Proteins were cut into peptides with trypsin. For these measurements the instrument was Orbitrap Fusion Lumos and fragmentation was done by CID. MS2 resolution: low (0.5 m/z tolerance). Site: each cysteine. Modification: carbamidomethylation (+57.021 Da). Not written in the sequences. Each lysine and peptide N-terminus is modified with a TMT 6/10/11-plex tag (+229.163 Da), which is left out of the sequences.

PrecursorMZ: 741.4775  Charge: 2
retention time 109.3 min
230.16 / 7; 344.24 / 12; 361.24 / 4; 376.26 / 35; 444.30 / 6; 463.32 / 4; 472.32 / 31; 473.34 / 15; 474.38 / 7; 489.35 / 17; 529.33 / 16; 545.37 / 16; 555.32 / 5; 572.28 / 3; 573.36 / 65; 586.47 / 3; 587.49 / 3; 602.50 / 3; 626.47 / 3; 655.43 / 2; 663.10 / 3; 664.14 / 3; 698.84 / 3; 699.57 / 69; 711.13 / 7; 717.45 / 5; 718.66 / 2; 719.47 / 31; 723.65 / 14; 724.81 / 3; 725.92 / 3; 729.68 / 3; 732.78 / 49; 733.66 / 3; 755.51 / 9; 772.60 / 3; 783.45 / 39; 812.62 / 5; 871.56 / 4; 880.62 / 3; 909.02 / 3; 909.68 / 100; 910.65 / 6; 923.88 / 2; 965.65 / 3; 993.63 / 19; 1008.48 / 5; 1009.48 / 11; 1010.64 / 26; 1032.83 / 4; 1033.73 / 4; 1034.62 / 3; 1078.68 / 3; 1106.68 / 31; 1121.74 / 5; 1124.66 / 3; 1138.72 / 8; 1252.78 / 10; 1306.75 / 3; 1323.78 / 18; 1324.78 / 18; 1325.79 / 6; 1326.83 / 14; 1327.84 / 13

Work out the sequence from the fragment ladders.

The precursor m/z of 741.4775 at charge 2+ translates to a neutral mass of 1480.940 Da.

y series, read from the C-terminus, starting from water plus a proton (19.018):
y1 376.26: +357.24 = K(+229.16)
y2 489.35: +113.09 = L/I
y3 602.50: +113.15 = L/I
y4 699.57: +97.07 = P
y5 812.62: +113.05 = L/I
y6 909.68: +97.06 = P
y7 1010.64: +100.96 = T
y8 1138.72: +128.08 = Q
Interval from the last y ion to the full peptide (MH+): 343.23 = N with the terminal +229.16

b-ion ladder, read starting at the N-terminus, from a single proton (1.007):
b1 344.24: +343.23 = N with the terminal +229.16
b2 472.32: +128.08 = Q
b3 573.36: +101.04 = T
b5 783.45: +210.09 = a gap (could be L/I + P, in either order)
b6 880.62: +97.17 = P
b7 993.63: +113.01 = L/I
b8 1106.68: +113.05 = L/I
Subtract the last b ion from the whole peptide (MH+, less water): 357.26 = K(+229.16)

The spectrum is assigned to NQTPLPLIK, calculated mass 1480.938 Da. These steps cannot tell L from I.

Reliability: firm, 99%
Assigned peaks: {"344.24": "b1", "376.26": "y1", "444.30": "a2", "472.32": "b2", "489.35": "y2", "545.37": "a3", "555.32": "b3-H2O", "573.36": "b3", "602.50": "y3", "699.57": "y4", "732.78": "parent-H2O²⁺", "755.51": "a5", "783.45": "b5", "812.62": "y5", "880.62": "b6", "909.68": "y6", "910.65": "y6 M+1", "965.65": "a7", "993.63": "b7", "1010.64": "y7", "1078.68": "a8", "1106.68": "b8", "1121.74": "y8-NH3", "1138.72": "y8"}